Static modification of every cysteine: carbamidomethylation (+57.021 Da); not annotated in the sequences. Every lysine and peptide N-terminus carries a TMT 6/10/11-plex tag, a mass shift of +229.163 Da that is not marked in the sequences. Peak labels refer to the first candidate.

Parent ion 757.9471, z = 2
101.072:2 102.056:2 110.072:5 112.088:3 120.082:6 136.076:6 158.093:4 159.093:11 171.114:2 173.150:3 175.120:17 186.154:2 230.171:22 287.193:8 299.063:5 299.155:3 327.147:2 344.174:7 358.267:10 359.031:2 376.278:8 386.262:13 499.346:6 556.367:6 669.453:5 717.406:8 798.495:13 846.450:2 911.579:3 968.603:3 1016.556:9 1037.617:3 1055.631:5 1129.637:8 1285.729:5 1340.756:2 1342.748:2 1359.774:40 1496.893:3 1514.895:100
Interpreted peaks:
* 175.120 = y1
* 717.406 = y6
* 846.450 = y7
* 1016.556 = y9
* 1129.637 = y10
* 287.193 = b1
* 386.262 = b2
* 499.346 = b3
* 556.367 = b4
* 669.453 = b5
* 798.495 = b6
* 911.579 = b7
* 968.603 = b8
* 1055.631 = b9
* 158.093 = y1-NH3
* 344.174 = y2-NH3
* 1037.617 = b9-H2O
* 358.267 = a2
* 1514.895 = parent
* 102.056 = Imm-E
* 112.088 = Imm-R-NH3
* 159.093 = Imm-W
* 230.171 = tag ion
Peptide call: GVIGLELGSVWR
Confidence: high, 99%
Other candidates: n/a
PTMs: only the fixed ones
Molecular formula: C67[13C]4H116N17[15N]O18
Error: -1.5 ppm
Bond coverage: 10 of 11
Protein's organism: Cupriavidus necator
Precursor neutral mass: 1513.880 Da
Termini: one end was not made by the enzyme

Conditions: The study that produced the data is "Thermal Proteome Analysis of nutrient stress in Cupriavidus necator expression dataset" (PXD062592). Taxon: Cupriavidus necator H16. Recorded for this sample: strain: H16; material: cells. The proteins were cleaved with trypsin. The mass spectrometer used for acquisition was Q Exactive. Fragment m/z values are singly charged equivalents where a charge could be assigned, and as recorded otherwise.